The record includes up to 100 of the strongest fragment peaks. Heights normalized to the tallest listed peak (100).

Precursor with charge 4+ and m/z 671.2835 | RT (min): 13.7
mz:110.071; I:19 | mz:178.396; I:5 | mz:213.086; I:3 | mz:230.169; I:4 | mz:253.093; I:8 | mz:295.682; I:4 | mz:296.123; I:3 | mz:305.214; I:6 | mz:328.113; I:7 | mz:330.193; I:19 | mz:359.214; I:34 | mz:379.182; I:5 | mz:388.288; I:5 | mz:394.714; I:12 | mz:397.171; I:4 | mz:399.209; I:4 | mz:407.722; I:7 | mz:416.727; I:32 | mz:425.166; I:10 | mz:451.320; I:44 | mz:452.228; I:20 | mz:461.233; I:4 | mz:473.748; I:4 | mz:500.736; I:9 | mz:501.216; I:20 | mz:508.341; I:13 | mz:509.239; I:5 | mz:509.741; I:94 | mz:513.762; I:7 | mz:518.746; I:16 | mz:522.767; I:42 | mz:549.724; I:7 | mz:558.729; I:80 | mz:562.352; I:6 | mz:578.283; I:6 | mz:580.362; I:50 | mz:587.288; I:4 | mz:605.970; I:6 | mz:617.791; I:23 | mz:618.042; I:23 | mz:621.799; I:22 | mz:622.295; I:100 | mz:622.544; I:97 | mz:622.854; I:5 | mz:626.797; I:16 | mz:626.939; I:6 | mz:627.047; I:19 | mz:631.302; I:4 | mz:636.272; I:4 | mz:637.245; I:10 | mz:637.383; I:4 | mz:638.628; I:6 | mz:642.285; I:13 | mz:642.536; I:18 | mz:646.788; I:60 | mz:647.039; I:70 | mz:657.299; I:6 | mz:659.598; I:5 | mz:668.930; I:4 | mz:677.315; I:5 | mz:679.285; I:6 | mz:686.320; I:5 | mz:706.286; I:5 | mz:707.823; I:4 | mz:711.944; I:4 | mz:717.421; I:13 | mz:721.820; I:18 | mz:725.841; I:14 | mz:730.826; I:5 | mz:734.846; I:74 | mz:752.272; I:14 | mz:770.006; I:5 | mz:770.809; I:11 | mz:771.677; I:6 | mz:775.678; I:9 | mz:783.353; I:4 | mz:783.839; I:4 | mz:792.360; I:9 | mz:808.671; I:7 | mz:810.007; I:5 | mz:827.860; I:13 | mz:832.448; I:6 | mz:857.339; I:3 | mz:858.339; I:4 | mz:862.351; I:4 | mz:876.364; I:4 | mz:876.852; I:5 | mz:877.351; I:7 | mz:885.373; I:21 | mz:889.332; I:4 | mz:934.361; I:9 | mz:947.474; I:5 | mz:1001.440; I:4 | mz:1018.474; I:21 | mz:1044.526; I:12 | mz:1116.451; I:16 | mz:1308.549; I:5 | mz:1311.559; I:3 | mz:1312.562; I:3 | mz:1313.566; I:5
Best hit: [+304.2071]-RES[+79.9663]EDDPES[+79.9663]EPDDHEK[+304.2071] - 0.99
Molecular formula: C91[13C]14H164N24[15N]4O49P2 | Precursor mass error: +0.8 ppm | Backbone bonds with an ion: 11 of 15 | Protein: Intron Large complex component GCFC2 (GCFC2, P16383) | Protein positions: 172-187 | Protein's organism: Homo sapiens | Neutral mass: 2681.105 Da | Order not fixed by the main ion series: R1-E2, E4-D5, P7-S9
What each peak is: 509.74 [b6-H3PO4^2] | 558.73 [b6^2] | 734.85 [y10-H3PO4^2] | 647.04 [precursor-H3PO4^4+i] | 646.79 [precursor-H3PO4^4] | 580.36 [y2] | 451.32 [y1] | 522.77 [y6^2] | 359.21 [y3^2] | 416.73 [y4^2] | 621.80 [y8-H3PO4^2] | 1018.47 [b6-H3PO4] | 452.23 [b5-H3PO4^2] | 501.22 [b5^2] | 110.07 [Imm-H] | 330.19 [b3-H3PO4^2] | 1116.45 [b6] | 717.42 [y3] | 394.71 [b4-H3PO4^2] | 1044.53 [y6] | 770.81 [b10-H3PO4^2] | 934.36 [b13-H3PO4^2] | 792.36 [y11-H3PO4^2] | 253.09 [internal DH] | 328.11 [internal DDP] | 549.72 [b6-H2O^2] | 877.35 [b12-H3PO4^2+i] | 407.72 [y4-H2O^2] | 513.76 [y6-H2O^2] | 578.28 [y7-H2O^2] | 305.21 [intact tag] | 562.35 [y2-H2O] | 832.45 [y4] | 706.29 [b9-H3PO4^2] | 379.18 [b3^2] | 876.85 [b12-H3PO4^2] | 686.32 [y9-H3PO4^2] | 947.47 [y5] | 783.84 [y10^2] | 295.68 [b2^2] | 587.29 [y7^2] | 213.09 [internal DP]

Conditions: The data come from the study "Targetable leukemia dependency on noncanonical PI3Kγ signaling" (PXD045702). In terms of species, the sample is from Homo sapiens. Conditions of this sample: extract: phosphopeptide enrichment (Fe-NTA). Protease for the digest: trypsin. Measured on Orbitrap Fusion Lumos (HCD).